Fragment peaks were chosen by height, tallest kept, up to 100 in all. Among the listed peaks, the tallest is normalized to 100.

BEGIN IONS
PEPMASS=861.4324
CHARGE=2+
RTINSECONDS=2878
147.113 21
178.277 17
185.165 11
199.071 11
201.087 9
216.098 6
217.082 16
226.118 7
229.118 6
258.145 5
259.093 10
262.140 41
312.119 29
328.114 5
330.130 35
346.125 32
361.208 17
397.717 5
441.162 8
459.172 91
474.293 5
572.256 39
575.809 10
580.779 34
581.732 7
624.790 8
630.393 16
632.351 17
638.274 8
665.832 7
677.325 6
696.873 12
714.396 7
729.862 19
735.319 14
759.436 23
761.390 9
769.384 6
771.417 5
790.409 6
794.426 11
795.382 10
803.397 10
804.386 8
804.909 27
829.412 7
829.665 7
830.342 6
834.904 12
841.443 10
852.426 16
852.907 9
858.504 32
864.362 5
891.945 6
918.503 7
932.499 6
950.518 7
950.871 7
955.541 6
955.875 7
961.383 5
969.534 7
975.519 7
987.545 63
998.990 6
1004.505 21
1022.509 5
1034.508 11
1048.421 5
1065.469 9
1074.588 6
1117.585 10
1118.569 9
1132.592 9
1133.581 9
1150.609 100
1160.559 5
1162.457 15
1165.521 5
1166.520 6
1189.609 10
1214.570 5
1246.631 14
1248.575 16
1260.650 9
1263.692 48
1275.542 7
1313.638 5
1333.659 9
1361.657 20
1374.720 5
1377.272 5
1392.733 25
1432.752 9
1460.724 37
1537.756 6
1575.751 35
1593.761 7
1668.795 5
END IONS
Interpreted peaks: y(1) at 147.113, internal SE-H2O at 199.071, b(2) at 201.087, internal SE at 217.082, internal EV at 229.118, internal EE at 259.093, y(2) at 262.140, b(3)-H2O at 312.119, internal SEE-H2O at 328.114, b(3) at 330.130, internal SEE at 346.125, y(3) at 361.208, b(4)-H2O at 441.162, b(4) at 459.172, y(4) at 474.293, b(5) at 572.256, y(9)^2+ at 575.809, b(10)^2+ at 624.790, y(5) at 630.393, y(10)^2+ at 632.351, y(11)^2+ at 696.873, b(6) at 735.319, y(6) at 759.436, y(12)^2+ at 761.390, y(13)^2+ at 804.909, prec-H2O^2+ at 852.426, y(7) at 858.504, b(7) at 864.362, y(8)-H2O at 969.534, y(8) at 987.545, y(9)-H2O at 1132.592, y(9)-NH3 at 1133.581, y(9) at 1150.609, b(10) at 1248.575, y(10) at 1263.692, a(11) at 1333.659, b(11) at 1361.657, y(11)-H2O at 1374.720, y(11) at 1392.733, b(12) at 1460.724, b(13) at 1575.751
Best match: (+42.01)-ASEELYEVERIVDK (firm)
Intensity explained: 66%
Backbone bonds with an ion: 13 of 13
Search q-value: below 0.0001
Order not shown by the fragments: none

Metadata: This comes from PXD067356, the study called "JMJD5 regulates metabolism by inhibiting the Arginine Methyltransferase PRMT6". The study's record names Homo sapiens and Mus musculus. The digesting enzyme was trypsin. Acquisition details: instrument Orbitrap Fusion Lumos, fragmentation HCD.